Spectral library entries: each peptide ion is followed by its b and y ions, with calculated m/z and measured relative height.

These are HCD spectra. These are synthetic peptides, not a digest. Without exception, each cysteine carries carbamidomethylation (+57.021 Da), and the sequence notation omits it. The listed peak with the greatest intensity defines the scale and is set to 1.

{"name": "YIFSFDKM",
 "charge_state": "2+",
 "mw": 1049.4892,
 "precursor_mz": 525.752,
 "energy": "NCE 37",
 "peak_list": [[150.058,0.11,"y1"],[277.155,0.46,"b2"],[278.153,1.00,"y2"],[393.180,0.50,"y3"],[540.249,0.35,"y4"],[627.281,0.54,"y5"],[774.349,0.81,"y6"],[887.433,0.11,"y7"]]}

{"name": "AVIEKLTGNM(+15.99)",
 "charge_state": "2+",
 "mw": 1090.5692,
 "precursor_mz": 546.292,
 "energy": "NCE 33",
 "peak_list": [[166.053,0.65,"y1"],[171.113,0.89,"b2"],[280.096,0.20,"y2"],[284.197,0.14,"b3"],[337.118,0.21,"y3"],[413.239,0.09,"b4"],[438.165,0.37,"y4"],[461.239,0.12,"y8++"],[541.334,0.07,"b5"],[551.249,0.16,"y5"],[654.419,0.18,"b6"],[679.344,0.54,"y6"],[755.466,0.11,"b7"],[808.387,0.82,"y7"],[921.471,1.00,"y8"],[926.531,0.03,"b9"]]}

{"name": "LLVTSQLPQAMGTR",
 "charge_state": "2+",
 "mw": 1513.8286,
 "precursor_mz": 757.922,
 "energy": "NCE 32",
 "peak_list": [[175.119,0.05,"y1"],[227.175,0.52,"b2"],[326.244,0.08,"b3"],[333.188,0.07,"y3"],[380.692,0.03,"y7++"],[427.292,0.05,"b4"],[464.229,0.05,"y4"],[514.324,0.02,"b5"],[535.266,0.04,"y5"],[642.382,0.05,"b6"],[663.324,0.02,"y6"],[755.466,0.02,"b7"],[760.377,1.00,"y7"],[873.461,0.25,"y8"],[1001.520,0.14,"y9"],[1088.552,0.26,"y10"],[1189.599,0.39,"y11"],[1288.668,0.13,"y12"],[1401.752,0.01,"y13"]]}

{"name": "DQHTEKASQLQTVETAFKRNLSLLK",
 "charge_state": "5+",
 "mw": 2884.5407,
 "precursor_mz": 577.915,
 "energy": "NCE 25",
 "peak_list": [[147.113,0.07,"y1"],[244.093,0.07,"b2"],[381.152,0.04,"b3"],[422.874,0.11,"b11+++"],[430.935,0.09,"y11+++"],[456.557,0.16,"b12+++"],[473.949,0.07,"y12+++"],[506.972,0.07,"y13+++"],[513.236,0.20,"b9++"],[540.654,0.07,"y14+++"],[559.856,0.09,"y9++"],[569.778,0.29,"b10++"],[583.340,0.04,"y15+++"],[595.374,0.11,"y10++"],[621.035,0.02,"y16+++"],[633.807,0.20,"b11++"],[645.898,0.29,"y11++"],[684.331,0.33,"b12++"],[710.420,1.00,"y12++"],[733.865,0.07,"b13++"],[759.954,0.20,"y13++"],[798.387,0.04,"b14++"],[810.478,0.42,"y14++"],[874.507,0.04,"y15++"]]}

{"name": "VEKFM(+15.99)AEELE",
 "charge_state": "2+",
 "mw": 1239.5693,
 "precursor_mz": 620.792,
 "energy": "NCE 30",
 "peak_list": [[148.060,1.00,"y1"],[229.118,0.26,"b2"],[261.145,0.74,"y2"],[357.213,0.04,"b3"],[361.681,0.03,"b6++"],[426.202,0.16,"b7++"],[490.723,0.31,"b8++"],[504.282,0.08,"b4"],[547.265,0.04,"b9++"],[590.267,0.04,"y5"],[651.317,0.16,"b5"],[722.354,0.12,"b6"],[737.302,0.05,"y6"],[851.397,0.23,"b7"],[980.439,0.83,"b8"],[1012.466,0.17,"y8"],[1093.523,0.17,"b9"],[1141.508,0.05,"y9"]]}

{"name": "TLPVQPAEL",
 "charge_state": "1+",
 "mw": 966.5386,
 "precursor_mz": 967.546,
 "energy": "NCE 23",
 "peak_list": [[312.192,0.01,"b3"],[411.260,0.02,"b4"],[429.234,0.46,"y4"],[539.319,0.31,"b5"],[557.293,0.17,"y5"],[636.372,0.02,"b6"],[707.409,0.05,"b7"],[753.414,1.00,"y7"],[836.451,0.16,"b8"]]}

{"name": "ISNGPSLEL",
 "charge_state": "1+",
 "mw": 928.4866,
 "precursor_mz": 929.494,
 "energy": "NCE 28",
 "peak_list": [[201.123,0.02,"b2"],[261.145,0.04,"y2"],[315.166,0.02,"b3"],[372.188,0.12,"b4"],[374.229,0.08,"y3"],[469.241,0.15,"b5"],[556.273,0.28,"b6"],[558.313,1.00,"y5"],[615.335,0.66,"y6"],[669.357,0.29,"b7"],[729.378,0.40,"y7"],[798.399,0.42,"b8"],[816.410,0.22,"y8"]]}

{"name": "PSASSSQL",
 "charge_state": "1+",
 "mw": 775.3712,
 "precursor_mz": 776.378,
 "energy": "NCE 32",
 "peak_list": [[185.092,0.45,"b2"],[256.129,1.00,"b3"],[260.160,0.40,"y2"],[343.161,0.92,"b4"],[430.193,0.68,"b5"],[517.225,0.48,"b6"],[645.284,0.54,"b7"]]}

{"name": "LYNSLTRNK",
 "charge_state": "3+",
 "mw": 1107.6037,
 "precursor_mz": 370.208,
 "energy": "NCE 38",
 "peak_list": [[131.081,0.10,"y2++"],[147.113,0.55,"y1"],[261.156,0.20,"y2"],[417.257,0.15,"y3"],[518.305,1.00,"y4"],[631.389,0.45,"y5"],[718.421,0.75,"y6"],[832.464,0.35,"y7"]]}

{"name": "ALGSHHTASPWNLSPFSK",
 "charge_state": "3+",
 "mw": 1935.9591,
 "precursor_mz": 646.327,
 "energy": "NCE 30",
 "peak_list": [[147.113,0.08,"y1"],[185.128,0.26,"b2"],[234.145,0.20,"y2"],[242.150,0.03,"b3"],[352.677,0.05,"b7++"],[381.213,0.04,"y3"],[388.196,0.04,"b8++"],[431.712,0.31,"b9++"],[466.241,0.11,"b5"],[478.266,0.78,"y4"],[480.238,0.18,"b10++"],[538.282,0.59,"y9++"],[565.298,0.74,"y5"],[573.278,0.24,"b11++"],[581.798,0.09,"y10++"],[603.300,0.15,"b6"],[617.317,0.05,"y11++"],[630.299,0.39,"b12++"],[678.382,0.38,"y6"],[686.841,0.16,"b13++"],[704.347,0.10,"b7"],[736.370,0.04,"y13++"],[775.385,0.25,"b8"],[792.425,1.00,"y7"],[804.900,0.05,"y14++"],[862.417,0.64,"b9"],[876.926,0.36,"y16++"],[933.468,0.05,"y17++"],[978.504,0.36,"y8"],[1075.557,0.29,"y9"],[1145.549,0.09,"b11"],[1162.589,0.10,"y10"],[1233.626,0.04,"y11"]]}

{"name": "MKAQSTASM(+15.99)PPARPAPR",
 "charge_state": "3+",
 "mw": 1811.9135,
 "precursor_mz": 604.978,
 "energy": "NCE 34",
 "peak_list": [[175.119,0.13,"y1"],[260.143,0.23,"b2"],[331.180,0.13,"b3"],[431.256,0.06,"y8++"],[440.262,0.06,"y4"],[548.290,0.08,"y10++"],[583.809,0.10,"y11++"],[634.332,0.26,"y12++"],[677.848,0.58,"y13++"],[741.878,0.35,"y14++"],[777.396,1.00,"y15++"],[841.444,0.05,"y16++"],[861.505,0.05,"y8"]]}

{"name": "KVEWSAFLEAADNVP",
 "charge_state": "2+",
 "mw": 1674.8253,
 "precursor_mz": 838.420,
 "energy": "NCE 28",
 "peak_list": [[116.071,0.59,"y1"],[215.139,0.11,"y2"],[228.171,0.04,"b2"],[357.213,0.13,"b3"],[481.261,0.04,"b8++"],[543.293,0.13,"b4"],[545.782,0.33,"b9++"],[581.301,0.36,"b10++"],[616.819,0.13,"b11++"],[630.325,0.08,"b5"],[674.333,0.22,"b12++"],[701.362,0.22,"b6"],[731.354,0.18,"b13++"],[780.888,1.00,"b14++"],[848.430,0.35,"b7"],[961.514,0.34,"b8"],[1090.557,0.40,"b9"],[1161.594,0.23,"b10"],[1232.631,0.09,"b11"],[1347.658,0.15,"b12"],[1461.701,0.16,"b13"],[1560.769,0.05,"b14"]]}

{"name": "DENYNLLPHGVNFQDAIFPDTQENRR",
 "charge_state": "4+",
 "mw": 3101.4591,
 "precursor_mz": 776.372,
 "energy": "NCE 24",
 "peak_list": [[223.135,0.01,"y3++"],[245.077,0.49,"b2"],[359.120,0.37,"b3"],[402.210,0.13,"y6++"],[508.249,0.05,"y8++"],[522.183,0.13,"b4"],[530.594,0.01,"y13+++"],[579.617,0.02,"y14+++"],[581.784,0.11,"y9++"],[636.226,0.05,"b5"],[638.326,0.10,"y10++"],[673.844,0.23,"y11++"],[702.364,0.01,"y5"],[715.347,0.32,"y18+++"],[731.358,0.33,"y12++"],[747.698,1.00,"y19+++"],[749.310,0.16,"b6"],[785.393,0.66,"y20+++"],[795.387,0.16,"y13++"],[803.412,0.02,"y6"],[821.386,0.01,"b14++"],[823.087,0.32,"y21+++"],[861.102,0.70,"y22+++"],[862.394,0.09,"b7"],[868.921,0.08,"y14++"],[915.456,0.41,"y23+++"],[925.943,0.11,"y15++"],[953.470,0.46,"y24+++"],[975.477,0.04,"y16++"],[1003.988,0.16,"y17++"],[1015.492,0.01,"y8"],[1072.517,0.05,"y18++"],[1121.043,0.44,"y19++"],[1177.585,0.04,"y20++"]]}

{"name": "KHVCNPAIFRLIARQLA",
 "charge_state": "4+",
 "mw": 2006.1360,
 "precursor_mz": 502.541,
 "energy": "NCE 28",
 "peak_list": [[263.134,0.01,"b4++"],[320.155,0.06,"b5++"],[365.230,0.02,"b3"],[368.682,0.11,"b6++"],[404.200,0.12,"b7++"],[456.954,0.49,"y12+++"],[483.943,0.02,"b12+++"],[525.260,0.07,"b4"],[544.340,0.20,"y9++"],[548.312,0.01,"y14+++"],[558.336,0.02,"y5"],[600.882,1.00,"y10++"],[627.021,0.03,"y16+++"],[636.401,0.30,"y11++"],[639.303,0.12,"b5"],[684.927,0.55,"y12++"],[741.949,0.03,"y13++"],[807.393,0.02,"b7"]]}